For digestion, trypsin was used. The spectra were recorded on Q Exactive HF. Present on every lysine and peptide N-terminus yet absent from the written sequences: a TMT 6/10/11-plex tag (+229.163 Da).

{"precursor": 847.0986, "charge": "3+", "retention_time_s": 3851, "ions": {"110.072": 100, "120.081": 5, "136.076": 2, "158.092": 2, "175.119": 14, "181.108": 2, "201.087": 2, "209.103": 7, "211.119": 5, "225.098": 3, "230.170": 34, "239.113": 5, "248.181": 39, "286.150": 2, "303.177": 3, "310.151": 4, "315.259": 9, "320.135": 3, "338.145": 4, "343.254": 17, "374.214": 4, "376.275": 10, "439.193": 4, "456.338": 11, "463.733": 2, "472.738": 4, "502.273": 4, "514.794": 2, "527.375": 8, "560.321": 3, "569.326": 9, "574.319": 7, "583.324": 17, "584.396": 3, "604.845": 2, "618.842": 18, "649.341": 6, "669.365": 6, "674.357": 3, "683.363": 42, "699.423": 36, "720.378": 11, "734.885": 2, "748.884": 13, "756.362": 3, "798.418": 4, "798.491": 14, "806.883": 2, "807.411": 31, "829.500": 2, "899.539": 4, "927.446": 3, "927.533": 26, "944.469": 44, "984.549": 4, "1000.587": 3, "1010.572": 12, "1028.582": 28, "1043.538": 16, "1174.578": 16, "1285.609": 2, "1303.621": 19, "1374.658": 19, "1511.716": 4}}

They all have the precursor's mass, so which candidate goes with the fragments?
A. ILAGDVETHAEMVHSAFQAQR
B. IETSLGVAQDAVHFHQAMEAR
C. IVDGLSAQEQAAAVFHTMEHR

The peptide is ILAGDVETHAEMVHSAFQAQR (A). b and y ions matched in the spectrum: 29 for A, 3 for B and 2 for C.

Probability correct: 99%
Peaks accounted for: {"imm. H": 110.07, "imm. F": 120.08, "y1-NH3+": 158.09, "y1+": 175.12, "int(HA-CO)": 181.11, "int(AE)": 201.09, "int(HA)": 209.10, "int(TH-CO)": 211.12, "int(HS)": 225.10, "tag ion": 230.17, "int(TH)": 239.11, "y2-NH3+": 286.15, "y2+": 303.18, "int(THA)": 310.15, "a1+": 315.26, "int(HAE-H2O)": 320.14, "int(HAE)": 338.15, "b1+": 343.25, "y3+": 374.21, "int(ETHA)": 439.19, "b2+": 456.34, "y8-H2O++": 463.73, "y8++": 472.74, "y4+": 502.27, "b3+": 527.38, "b9-H2O++": 574.32, "b9++": 583.32, "b4+": 584.40, "b10++": 618.84, "y5+": 649.34, "b11-H2O++": 674.36, "b11++": 683.36, "b5+": 699.42, "y6+": 720.38, "b12++": 748.88, "y13++": 756.36, "b13++": 798.42, "b6+": 798.49, "y14++": 806.88, "y7+": 807.41, "a7+": 899.54, "y8-NH3+": 927.45, "b7+": 927.53, "y8+": 944.47, "a8+": 1000.59, "b8-H2O+": 1010.57, "b8+": 1028.58, "y9+": 1043.54, "y10+": 1174.58, "y11-H2O+": 1285.61, "y11+": 1303.62, "y12+": 1374.66, "y13+": 1511.72}